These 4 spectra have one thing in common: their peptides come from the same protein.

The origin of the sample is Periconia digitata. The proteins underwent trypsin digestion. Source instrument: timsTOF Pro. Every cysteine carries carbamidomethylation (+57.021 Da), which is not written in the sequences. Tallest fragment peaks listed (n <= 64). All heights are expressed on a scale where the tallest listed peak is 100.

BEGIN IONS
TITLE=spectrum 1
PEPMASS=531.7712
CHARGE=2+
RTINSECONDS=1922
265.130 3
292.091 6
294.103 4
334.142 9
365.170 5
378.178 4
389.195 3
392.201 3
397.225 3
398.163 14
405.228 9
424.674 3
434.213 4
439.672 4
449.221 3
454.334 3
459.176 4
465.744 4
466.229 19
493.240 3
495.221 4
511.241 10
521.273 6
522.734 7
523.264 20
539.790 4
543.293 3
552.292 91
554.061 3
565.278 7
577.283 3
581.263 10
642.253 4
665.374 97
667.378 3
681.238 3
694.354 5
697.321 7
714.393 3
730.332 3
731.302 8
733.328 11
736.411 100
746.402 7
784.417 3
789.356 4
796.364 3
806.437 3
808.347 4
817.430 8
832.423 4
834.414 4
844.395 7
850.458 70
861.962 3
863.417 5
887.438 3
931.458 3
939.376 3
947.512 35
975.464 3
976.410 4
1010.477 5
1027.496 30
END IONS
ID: DPNALFMVR (prob. 0.99)
Ion assignments: b4 at 398.163 | y3 at 405.228 | y8-NH3 2+ at 465.744 | b5-H2O at 493.240 | b5 at 511.241 | precursor-NH3 2+ at 523.264 | y4 at 552.292 | y5 at 665.374 | y6 at 736.411 | b7 at 789.356 | y7 at 850.458 | y8 at 947.512

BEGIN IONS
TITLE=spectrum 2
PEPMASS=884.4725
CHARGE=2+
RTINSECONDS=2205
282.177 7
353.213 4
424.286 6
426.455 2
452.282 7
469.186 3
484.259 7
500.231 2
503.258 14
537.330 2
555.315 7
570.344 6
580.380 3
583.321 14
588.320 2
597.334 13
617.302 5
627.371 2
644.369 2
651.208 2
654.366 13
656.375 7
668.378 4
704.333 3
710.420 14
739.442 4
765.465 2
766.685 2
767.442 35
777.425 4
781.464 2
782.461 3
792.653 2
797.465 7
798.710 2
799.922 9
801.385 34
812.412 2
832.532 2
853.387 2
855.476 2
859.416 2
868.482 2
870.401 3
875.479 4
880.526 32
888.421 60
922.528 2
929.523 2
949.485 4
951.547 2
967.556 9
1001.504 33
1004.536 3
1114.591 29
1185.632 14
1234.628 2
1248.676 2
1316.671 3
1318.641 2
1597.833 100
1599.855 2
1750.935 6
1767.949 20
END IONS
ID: AVPLAMALISPSNPQMK (prob. 0.99)
Ion assignments: int PLA at 282.177 | a5 at 424.286 | b5 at 452.282 | y4 at 503.258 | b6 at 583.321 | int PLAMAL at 597.334 | y5 at 617.302 | b7 at 654.366 | y6 at 704.333 | b8 at 767.442 | y7 at 801.385 | y8-H2O at 870.401 | precursor-H2O 2+ at 875.479 | b9 at 880.526 | y8 at 888.421 | b10 at 967.556 | y9 at 1001.504 | y10 at 1114.591 | y11 at 1185.632 | b13-NH3 at 1248.676 | y12 at 1316.671 | y15 at 1597.833

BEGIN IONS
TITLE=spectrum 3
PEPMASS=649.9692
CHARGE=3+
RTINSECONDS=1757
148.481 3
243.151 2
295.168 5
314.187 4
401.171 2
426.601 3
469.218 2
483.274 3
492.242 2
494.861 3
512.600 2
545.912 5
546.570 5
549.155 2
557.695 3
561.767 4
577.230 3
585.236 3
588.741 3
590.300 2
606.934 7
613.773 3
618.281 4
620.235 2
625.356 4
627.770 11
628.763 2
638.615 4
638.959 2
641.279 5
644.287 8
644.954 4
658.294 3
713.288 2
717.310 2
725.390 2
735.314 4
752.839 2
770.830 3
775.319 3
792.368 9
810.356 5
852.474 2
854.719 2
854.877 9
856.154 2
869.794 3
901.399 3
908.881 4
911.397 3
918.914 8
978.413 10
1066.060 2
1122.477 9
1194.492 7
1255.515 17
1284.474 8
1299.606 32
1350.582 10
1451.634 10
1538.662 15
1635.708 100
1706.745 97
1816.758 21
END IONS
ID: LQAPSTDLGSWGHEYMR (prob. 0.99)
Ion assignments: y3 at 469.218 | y14 3+ at 545.912 | y10 2+ at 618.281 | precursor-NH3 3+ at 644.287 | y5-H2O at 717.310 | y5 at 735.314 | y6-NH3 at 775.319 | y7 at 978.413 | y9 at 1122.477 | y11 at 1350.582 | y12 at 1451.634 | y13 at 1538.662 | y14 at 1635.708 | y15 at 1706.745

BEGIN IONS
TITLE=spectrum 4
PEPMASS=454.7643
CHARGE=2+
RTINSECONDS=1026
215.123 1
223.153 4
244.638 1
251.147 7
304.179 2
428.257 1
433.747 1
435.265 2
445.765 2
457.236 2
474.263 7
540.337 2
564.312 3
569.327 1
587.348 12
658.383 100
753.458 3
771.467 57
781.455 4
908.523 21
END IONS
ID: HLALEIGR (prob. 0.99)
Ion assignments: a2 at 223.153 | b2 at 251.147 | b3-H2O at 304.179 | b4 at 435.265 | precursor-H2O 2+ at 445.765 | y4-NH3 at 457.236 | y4 at 474.263 | b5 at 564.312 | y5-H2O at 569.327 | y5 at 587.348 | y6 at 658.383 | y7-H2O at 753.458 | y7 at 771.467 | precursor at 908.523

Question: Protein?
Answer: 26S proteasome regulatory subunit RPN1 (PDIGIT_LOCUS15498, A0A9W4USK7).

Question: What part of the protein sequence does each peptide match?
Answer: LQAPSTDLGSWGHEYMR (151-167), HLALEIGR (168-175), AVPLAMALISPSNPQMK (681-697), DPNALFMVR (747-755).

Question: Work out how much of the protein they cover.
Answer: A total of 51 of 904 residues (6%).